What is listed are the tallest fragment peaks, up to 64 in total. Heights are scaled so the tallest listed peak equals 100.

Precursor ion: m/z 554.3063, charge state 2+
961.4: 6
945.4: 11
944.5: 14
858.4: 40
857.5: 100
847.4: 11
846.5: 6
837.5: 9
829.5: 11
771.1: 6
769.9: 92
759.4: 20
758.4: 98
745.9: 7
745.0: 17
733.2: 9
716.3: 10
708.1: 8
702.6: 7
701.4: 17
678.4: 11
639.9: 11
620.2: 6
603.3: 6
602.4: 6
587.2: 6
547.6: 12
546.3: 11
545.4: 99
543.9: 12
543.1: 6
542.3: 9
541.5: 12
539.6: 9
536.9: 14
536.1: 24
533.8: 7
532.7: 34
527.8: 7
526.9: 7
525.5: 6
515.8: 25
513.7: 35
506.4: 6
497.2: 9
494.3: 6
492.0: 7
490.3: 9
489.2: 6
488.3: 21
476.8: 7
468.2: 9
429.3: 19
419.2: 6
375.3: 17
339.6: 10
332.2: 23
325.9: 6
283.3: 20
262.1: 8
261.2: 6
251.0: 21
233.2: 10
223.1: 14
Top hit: YSVGNVLLDK
Confidence: firm
Chemical formula: C50H82N12O16
Calculated monoisotopic mass: 1106.5972 Da
Precursor error: +0.8 ppm
Explained intensity: 51%
Bond coverage: 9 of 9
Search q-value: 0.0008
Protein's organism: Ceratopteris richardii
Neutral mass: 1106.598 Da
Order taken from the database: none
Annotated peaks:
ion	m/z
y2	262.1
y3	375.3
y4	488.3
y5	587.2
y6	701.4
y7	758.4
y8	857.5
y8^2	429.3
y9	944.5
b2	251.0
b6	620.2
b8	846.5
b9	961.4
b3-H2O	332.2
b6-H2O	602.4
b7-NH3	716.3
b8-NH3	829.5
a2	223.1
precursor-H2O^2	545.4
y4 iso1	489.2
y7 iso1	759.4
y8 iso1	858.4

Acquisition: Source organism: Ceratopteris richardii. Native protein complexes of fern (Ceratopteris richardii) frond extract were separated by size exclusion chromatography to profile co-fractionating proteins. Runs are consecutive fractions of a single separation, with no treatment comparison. Sample details: run type: fraction series; material: frond extract; extract: native extract, size exclusion chromatography. The protein sample was treated with trypsin for digestion. Note that the instrument was Orbitrap Fusion. Fragment tolerance: 0.5 m/z.